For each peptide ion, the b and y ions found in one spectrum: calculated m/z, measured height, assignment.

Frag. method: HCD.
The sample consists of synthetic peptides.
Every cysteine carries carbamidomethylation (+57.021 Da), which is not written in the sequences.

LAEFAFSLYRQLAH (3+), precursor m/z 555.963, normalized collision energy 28
- (156.0768,39) <y1>
- (185.1284,49) <b2>
- (227.1139,12) <y2>
- (314.1711,14) <b3>
- (340.1979,2) <y3>
- (394.2141,1) <y6++>
- (450.7561,3) <y7++>
- (461.2395,1) <b4>
- (494.2722,14) <y8++>
- (567.8063,28) <y9++>
- (603.3250,40) <y10++>
- (624.3576,3) <y5>
- (663.8457,1) <b11++>
- (676.8591,59) <y11++>
- (741.3804,100) <y12++>
- (776.8990,59) <y13++>
- (787.4210,6) <y6>
- (900.5050,3) <y7>
- (987.5370,7) <y8>
- (1134.6055,4) <y9>
- (1198.6255,3) <b10>
- (1205.6426,2) <y10>
- (1326.6841,9) <b11>

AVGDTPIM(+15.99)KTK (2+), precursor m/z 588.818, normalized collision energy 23
- (147.1128,3) <y1>
- (171.1128,27) <b2>
- (228.1343,3) <b3>
- (248.1605,3) <y2>
- (343.1612,26) <b4>
- (367.2175,2) <y6++>
- (417.7413,14) <y7++>
- (444.2089,15) <b5>
- (475.2548,3) <y8++>
- (503.7655,100) <y9++>
- (523.2908,5) <y4>
- (553.2997,17) <y10++>
- (733.4277,39) <y6>
- (834.4753,32) <y7>
- (949.5023,7) <y8>
- (1006.5237,63) <y9>
- (1030.5238,3) <b10>

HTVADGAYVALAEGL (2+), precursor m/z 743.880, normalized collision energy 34
- (132.1019,18) <y1>
- (189.1234,22) <y2>
- (239.1139,12) <b2>
- (318.1660,8) <y3>
- (326.6561,4) <b7++>
- (338.1823,4) <b3>
- (389.2031,6) <y4>
- (408.1878,36) <b8++>
- (409.2194,5) <b4>
- (457.7220,87) <b9++>
- (493.2405,42) <b10++>
- (502.2871,2) <y5>
- (524.2463,10) <b5>
- (549.7825,4) <b11++>
- (581.2678,5) <b6>
- (652.3049,46) <b7>
- (815.3682,100) <b8>
- (914.4366,37) <b9>
- (985.4738,71) <b10>
- (1098.5579,12) <b11>
- (1169.5950,6) <b12>

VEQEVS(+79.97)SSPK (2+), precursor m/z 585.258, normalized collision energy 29
- (147.1128,12) <y1>
- (229.1183,100) <b2>
- (244.1656,41) <y2>
- (331.1976,15) <y3>
- (357.1768,32) <b3>
- (418.2296,20) <y4>
- (471.2024,32) <y8++>
- (486.2195,16) <b4>
- (813.3390,18) <y7>

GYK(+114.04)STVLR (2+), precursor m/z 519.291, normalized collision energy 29
- (175.1190,12) <y1>
- (221.0921,5) <b2>
- (288.2030,9) <y2>
- (387.2714,6) <y3>
- (409.2481,39) <y6++>
- (463.2299,32) <b3>
- (488.3191,16) <y4>
- (490.7798,21) <y7++>
- (550.2620,2) <b4>
- (575.3511,100) <y5>
- (651.3097,2) <b5>
- (817.4890,43) <y6>

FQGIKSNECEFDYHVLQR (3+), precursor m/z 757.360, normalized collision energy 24
- (175.1190,23) <y1>
- (276.1343,43) <b2>
- (303.1775,11) <y2>
- (326.6981,20) <y5++>
- (333.1557,20) <b3>
- (408.2298,44) <y6++>
- (416.2616,28) <y3>
- (446.2398,10) <b4>
- (452.7298,6) <b8++>
- (465.7432,6) <y7++>
- (515.3300,27) <y4>
- (532.7451,6) <b9++>
- (539.2775,24) <y8++>
- (597.2664,7) <b10++>
- (652.3889,28) <y5>
- (683.8141,8) <y10++>
- (728.3141,17) <b12++>
- (815.4523,19) <y6>
- (848.8729,36) <y13++>
- (878.3752,36) <b14++>
- (904.4523,11) <b8>
- (912.9203,58) <y14++>
- (930.4792,18) <y7>
- (984.4515,12) <b16++>
- (997.9731,100) <y16++>
- (1048.4807,13) <b17++>
- (1077.5476,14) <y8>
- (1193.5255,10) <b10>
- (1366.6208,9) <y10>
- (1455.6208,12) <b12>